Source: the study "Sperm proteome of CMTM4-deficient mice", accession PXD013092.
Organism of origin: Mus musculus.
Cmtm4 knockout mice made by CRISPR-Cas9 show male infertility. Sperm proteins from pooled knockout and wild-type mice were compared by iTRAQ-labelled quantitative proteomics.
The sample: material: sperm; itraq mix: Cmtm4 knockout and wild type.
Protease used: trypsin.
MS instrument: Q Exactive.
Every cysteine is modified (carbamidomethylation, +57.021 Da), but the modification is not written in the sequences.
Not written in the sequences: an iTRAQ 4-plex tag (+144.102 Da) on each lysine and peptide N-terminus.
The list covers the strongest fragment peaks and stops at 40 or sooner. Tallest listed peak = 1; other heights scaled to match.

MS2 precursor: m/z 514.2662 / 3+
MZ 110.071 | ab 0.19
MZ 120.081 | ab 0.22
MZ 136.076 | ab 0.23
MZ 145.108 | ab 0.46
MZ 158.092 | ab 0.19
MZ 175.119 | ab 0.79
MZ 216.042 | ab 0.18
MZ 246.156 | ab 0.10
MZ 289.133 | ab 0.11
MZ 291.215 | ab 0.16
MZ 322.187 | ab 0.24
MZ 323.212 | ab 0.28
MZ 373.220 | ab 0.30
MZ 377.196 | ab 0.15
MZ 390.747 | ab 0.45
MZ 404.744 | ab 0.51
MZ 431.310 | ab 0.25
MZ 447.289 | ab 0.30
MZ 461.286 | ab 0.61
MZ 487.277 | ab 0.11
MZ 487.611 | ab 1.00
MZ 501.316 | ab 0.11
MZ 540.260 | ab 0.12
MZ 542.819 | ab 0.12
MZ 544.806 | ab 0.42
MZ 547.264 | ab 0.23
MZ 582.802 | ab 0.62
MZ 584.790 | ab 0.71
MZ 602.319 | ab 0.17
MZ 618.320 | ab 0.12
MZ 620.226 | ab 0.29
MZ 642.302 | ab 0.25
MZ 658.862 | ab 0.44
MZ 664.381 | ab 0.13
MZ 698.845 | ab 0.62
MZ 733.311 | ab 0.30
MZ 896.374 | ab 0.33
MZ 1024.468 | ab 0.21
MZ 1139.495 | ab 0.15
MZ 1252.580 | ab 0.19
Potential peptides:
- IDKYLY[Phospho]AMR | 0.99
Modified residues: phosphorylation on Y6
Chemical formula: C62[13C]6H110N15[15N]2O19PS
Monoisotopic mass: 1539.7764 Da
Precursor error: +0.2 ppm
Explained intensity: 53%
Backbone bonds with an ion: 8 of 8
Source protein: Hexokinase-1 (Hk1, P17710)
Peak assignments:
136.076 imm(Y)
145.108 whole tag
158.092 y_1-NH3
175.119 y_1
216.042 imm(Y(ph))
289.133 y_2-NH3
323.212 b_3++
373.220 b_2
377.196 y_3
404.744 b_4++
461.286 b_5++
582.802 b_6++
584.790 y_7++
618.320 b_7++
620.226 y_4
642.302 y_8++
664.381 int(DKYL)
733.311 y_5
896.374 y_6